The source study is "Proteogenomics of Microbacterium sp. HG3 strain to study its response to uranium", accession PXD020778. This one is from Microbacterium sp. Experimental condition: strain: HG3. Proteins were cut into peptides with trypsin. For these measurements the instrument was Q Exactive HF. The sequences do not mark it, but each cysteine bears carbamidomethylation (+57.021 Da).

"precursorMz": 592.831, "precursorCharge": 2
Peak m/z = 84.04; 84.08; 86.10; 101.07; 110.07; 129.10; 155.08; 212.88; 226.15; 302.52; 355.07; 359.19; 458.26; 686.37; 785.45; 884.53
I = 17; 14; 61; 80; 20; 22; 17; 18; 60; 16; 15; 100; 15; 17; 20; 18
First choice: ATQVVVEVPKD, probability 90%
Monoisotopic mass: 1183.6449 Da
Explained intensity: 55%
Precursor neutral mass: 1183.647 Da
Stretches of unproven order: A1-V4, V6-E7, P9-D11
Peak labels: y3 (359.19) | imm. Q (101.07) | y7 (785.45) | y6 (686.37) | b2-H2O (155.08) | imm. E-H2O (84.04) | y4 (458.26) | imm. K-NH3 (84.08)